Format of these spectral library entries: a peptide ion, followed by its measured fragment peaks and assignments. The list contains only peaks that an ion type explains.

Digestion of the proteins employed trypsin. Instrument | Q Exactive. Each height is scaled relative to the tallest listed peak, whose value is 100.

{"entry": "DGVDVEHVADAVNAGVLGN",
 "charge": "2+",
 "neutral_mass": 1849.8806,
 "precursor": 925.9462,
 "mz": [133.061, 173.055, 190.083, 243.109, 285.155, 303.166, 486.216, 554.744, 661.308, 752.322, 851.382, 922.414, 1037.445, 1108.492, 1207.546, 1432.604, 1449.634, 1450.639],
 "intensity": [100, 23, 77, 23, 16, 62, 12, 24, 16, 49, 59, 16, 46, 95, 65, 17, 48, 54],
 "annotation": ["y1", "b2", "y2", "int NAG", "y3-H2O", "y3", "b5", "b11^2", "b13^2", "b7", "b8", "b9", "b10", "b11", "b12", "b15-NH3", "b15", "b15+i"]}
Match confidence: 99%

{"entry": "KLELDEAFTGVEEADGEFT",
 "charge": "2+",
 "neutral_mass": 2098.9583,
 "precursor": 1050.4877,
 "mz": [120.067, 120.081, 244.093, 249.123, 267.134, 284.088, 298.103, 302.098, 312.119, 316.113, 330.130, 334.139, 353.218, 358.161, 371.230, 373.134, 387.191, 415.184, 435.187, 445.157, 484.314, 599.344, 728.384, 799.420, 946.486, 1047.533, 1104.557, 1203.628, 1332.678],
 "intensity": [6, 100, 11, 33, 43, 8, 7, 38, 9, 15, 9, 7, 7, 8, 8, 10, 6, 6, 7, 6, 8, 12, 9, 18, 18, 11, 19, 17, 6],
 "annotation": ["y1", "imm(F)", "int ADG", "y2-H2O", "y2", "int DGE-H2O", "int DEA-H2O", "int DGE", "int EEA-H2O", "int DEA", "int EEA", "int GEF", "b3-H2O", "int ELD", "b3", "int EADG", "int TGVE", "int GVEE", "y4-H2O", "int EEAD", "b4", "b5", "b6", "b7", "b8", "b9", "b10", "b11", "b12"]}
Match confidence: 99%

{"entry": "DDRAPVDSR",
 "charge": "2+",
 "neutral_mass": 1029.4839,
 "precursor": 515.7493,
 "mz": [175.119, 245.124, 262.150, 387.162, 400.720, 458.238, 573.303, 644.333, 654.326, 769.351],
 "intensity": [9, 7, 100, 9, 6, 11, 12, 13, 13, 29],
 "annotation": ["y1", "y2-NH3", "y2", "b3", "y7^2", "y8^2", "y5", "y6", "b6", "b7"]}
Match confidence: 99%

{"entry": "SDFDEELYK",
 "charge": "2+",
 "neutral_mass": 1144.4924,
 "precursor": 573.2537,
 "mz": [120.081, 129.102, 130.086, 136.076, 147.113, 175.071, 203.066, 215.139, 235.107, 241.081, 243.133, 245.076, 259.092, 263.103, 292.165, 310.176, 354.166, 372.176, 374.119, 392.144, 423.261, 487.203, 521.188, 534.293, 552.305, 663.336, 681.343, 796.371, 943.439],
 "intensity": [100, 53, 14, 22, 22, 28, 23, 8, 18, 4, 6, 19, 12, 15, 5, 32, 4, 7, 31, 6, 13, 10, 10, 4, 9, 5, 14, 21, 9],
 "annotation": ["imm(F)", "y1-H2O", "y1-NH3", "imm(Y)", "y1", "a2", "b2", "int EL-CO", "int DF-CO", "int EE-H2O", "int EL", "int DE", "int EE", "int DF", "y2-H2O", "y2", "int EEL-H2O", "int EEL", "int DEE", "int FDE", "y3", "int DEEL", "int FDEE", "y4-H2O", "y4", "y5-H2O", "y5", "y6", "y7"]}
Match confidence: 99%

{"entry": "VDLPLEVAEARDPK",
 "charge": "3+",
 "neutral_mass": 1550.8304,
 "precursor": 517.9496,
 "mz": [129.102, 130.086, 147.113, 187.108, 215.103, 226.155, 244.166, 340.187, 439.257, 586.331, 715.371, 786.411, 885.472, 1014.521, 1127.608],
 "intensity": [95, 20, 34, 27, 37, 24, 100, 31, 9, 14, 10, 26, 27, 22, 9],
 "annotation": ["y1-H2O", "y1-NH3", "y1", "a2", "b2", "y2-H2O", "y2", "int PLE", "int DLPL", "y5", "y6", "y7", "y8", "y9", "y10"]}
Match confidence: 99%